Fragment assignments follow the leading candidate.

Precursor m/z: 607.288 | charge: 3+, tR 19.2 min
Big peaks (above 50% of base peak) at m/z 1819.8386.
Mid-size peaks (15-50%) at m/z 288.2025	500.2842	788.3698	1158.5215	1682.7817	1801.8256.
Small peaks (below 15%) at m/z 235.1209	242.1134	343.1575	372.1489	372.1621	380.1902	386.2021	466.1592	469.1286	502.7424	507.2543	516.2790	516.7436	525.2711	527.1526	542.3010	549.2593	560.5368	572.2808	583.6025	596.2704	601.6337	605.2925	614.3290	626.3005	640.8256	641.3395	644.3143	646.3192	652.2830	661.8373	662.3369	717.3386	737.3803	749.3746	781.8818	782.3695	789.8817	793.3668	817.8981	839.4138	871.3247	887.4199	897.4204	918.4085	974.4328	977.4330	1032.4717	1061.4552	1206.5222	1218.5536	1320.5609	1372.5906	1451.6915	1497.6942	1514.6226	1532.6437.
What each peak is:
y2: 288.2025
y4: 500.2842
y5: 614.3290
y6: 788.3698
y8: 974.4328
y9: 1061.4552
y10: 1158.5215
y14^2: 793.3668
y15: 1682.7817
b2: 235.1209
b6: 662.3369
b7^2: 380.1902
b10: 1032.4717
b10^2: 516.7436
b11: 1206.5222
b12: 1320.5609
b14: 1532.6437
y3-17: 386.2021
b6-18: 644.3143
b12-17^2: 652.2830
b14-18: 1514.6226
parent: 1819.8386
int PSG: 242.1134
Top candidate: HPSKPDPSGEC[+71.0371]NPDLR
Posterior probability: 99%
Other possibilities: none in contention
Elemental formula: C75H118N24O27S | Calculated monoisotopic mass: 1818.8319 Da | Matched intensity: 74% | Backbone bonds with an ion: 9 of 15 | Source protein: Histone-binding protein RBBP4 (RBBP4, Q09028) | Position in protein: 157-172 | Taxon: Homo sapiens | Measured neutral mass: 1818.842 Da

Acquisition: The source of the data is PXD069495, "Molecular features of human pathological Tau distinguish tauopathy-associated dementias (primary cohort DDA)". organism=Homo sapiens. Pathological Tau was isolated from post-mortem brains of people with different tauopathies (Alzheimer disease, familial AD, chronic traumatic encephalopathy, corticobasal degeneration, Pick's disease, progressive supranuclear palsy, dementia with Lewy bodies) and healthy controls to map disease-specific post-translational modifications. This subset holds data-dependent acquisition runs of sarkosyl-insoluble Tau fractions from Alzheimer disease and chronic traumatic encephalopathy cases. Recorded for this sample: material: cerebral cortex; clinical group: Alzheimer disease; extract: sarkosyl-insoluble fraction. The proteins had been digested by trypsin. MS used: timsTOF Pro.